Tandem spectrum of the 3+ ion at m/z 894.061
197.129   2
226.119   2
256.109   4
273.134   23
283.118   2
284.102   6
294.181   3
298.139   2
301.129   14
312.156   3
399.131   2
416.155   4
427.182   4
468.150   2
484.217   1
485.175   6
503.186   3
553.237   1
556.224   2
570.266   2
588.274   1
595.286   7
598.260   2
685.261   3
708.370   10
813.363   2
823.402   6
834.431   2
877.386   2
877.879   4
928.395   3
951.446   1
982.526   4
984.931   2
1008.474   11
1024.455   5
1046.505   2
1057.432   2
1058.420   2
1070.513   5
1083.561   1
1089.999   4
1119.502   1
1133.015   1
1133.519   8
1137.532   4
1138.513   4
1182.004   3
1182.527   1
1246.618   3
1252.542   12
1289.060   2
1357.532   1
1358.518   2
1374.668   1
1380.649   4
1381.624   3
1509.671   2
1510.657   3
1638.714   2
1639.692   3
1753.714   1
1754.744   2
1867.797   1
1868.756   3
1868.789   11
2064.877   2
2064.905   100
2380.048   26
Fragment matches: 294.181 y2 | 595.286 y5 | 708.370 y6 | 823.402 y7 | 951.446 y8 | 1008.474 y9 | 1137.532 y10 | 1252.542 y11 | 1380.649 y12 | 1509.671 y13 | 1638.714 y14 | 877.386 y15^2+ | 1868.789 y16 | 2064.905 y18 | 1133.015 y20^2+ | 2380.048 y21 | 301.129 b2 | 416.155 b3 | 503.186 b4 | 1119.502 y10-H2O | 1182.004 y21-NH3^2+ | 283.118 b2-H2O | 284.102 b2-NH3 | 399.131 b3-NH3 | 485.175 b4-H2O | 598.260 b5-H2O | 1024.455 b9-H2O | 273.134 a2 | 197.129 int. PV | 312.156 int. PVD | 427.182 int. PVDD | 556.224 int. PVDDE
Suggested sequence: NWDSLPVDDEEKDEGQDIN(-nh3)GFFK (70%)

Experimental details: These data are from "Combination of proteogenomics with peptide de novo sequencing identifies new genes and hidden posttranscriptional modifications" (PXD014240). Sample from Sordaria macrospora. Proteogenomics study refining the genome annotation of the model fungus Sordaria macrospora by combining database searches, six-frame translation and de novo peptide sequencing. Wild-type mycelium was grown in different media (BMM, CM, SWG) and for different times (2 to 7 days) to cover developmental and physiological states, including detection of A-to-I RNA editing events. Experimental condition: strain: R19027 (wild type); genotype: wild type; genome: PRJNA391581; material: mycelium; time: 7 days; medium: BMM liquid medium; method: trypsin digestion, pH 8. The proteins underwent trypsin digestion.